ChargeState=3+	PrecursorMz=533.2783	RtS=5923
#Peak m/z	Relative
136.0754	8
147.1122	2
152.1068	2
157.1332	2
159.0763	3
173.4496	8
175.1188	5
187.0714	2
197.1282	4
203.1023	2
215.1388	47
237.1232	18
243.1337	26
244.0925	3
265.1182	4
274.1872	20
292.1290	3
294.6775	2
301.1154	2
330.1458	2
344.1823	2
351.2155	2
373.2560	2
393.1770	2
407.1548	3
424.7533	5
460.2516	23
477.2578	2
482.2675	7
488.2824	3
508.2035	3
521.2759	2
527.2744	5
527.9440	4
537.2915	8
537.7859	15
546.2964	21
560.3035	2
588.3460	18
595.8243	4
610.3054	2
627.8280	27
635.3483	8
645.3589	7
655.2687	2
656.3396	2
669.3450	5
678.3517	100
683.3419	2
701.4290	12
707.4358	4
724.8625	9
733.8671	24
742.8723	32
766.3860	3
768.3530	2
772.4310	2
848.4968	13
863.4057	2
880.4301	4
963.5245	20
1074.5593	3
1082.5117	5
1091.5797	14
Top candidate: LETYQDFLKGEVR
Posterior probability: 0.99
PTMs: none
Molecular formula: C72H112N18O23
Order not fixed by the main ion series: G10-E11
Peak annotations:
175.1188 y1 +R
274.1872 y2 +V
460.2516 y4 +GE
588.3460 y5 +K
294.6775 y5^2
701.4290 y6 +L
351.2155 y6^2
848.4968 y7 +F
424.7533 y7^2
963.5245 y8 +D
482.2675 y8^2
1091.5797 y9 +Q
546.2964 y9^2
627.8280 y10^2 +Y
678.3517 y11^2 +T
742.8723 y12^2 +E
243.1337 b2 +LE
344.1823 b3 +T
1074.5593 y9-NH3
537.2915 y9-H2O^2
537.7859 y9-NH3^2
669.3450 y11-H2O^2
733.8671 y12-H2O^2
215.1388 a2
527.2744 parent-H2O^3
159.0763 internal GE-CO
187.0714 internal GE
237.1232 internal TY-CO
244.0925 internal QD
265.1182 internal TY
292.1290 internal YQ
393.1770 internal TYQ
407.1548 internal YQD
508.2035 internal TYQD
136.0754 imm(Y)

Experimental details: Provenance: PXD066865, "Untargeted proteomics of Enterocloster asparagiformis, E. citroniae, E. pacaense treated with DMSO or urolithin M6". Sample conditions: material: cell lysate; treatment: vehicle (DMSO); time: 4 h. Digested with trypsin. Which instrument? Orbitrap Fusion.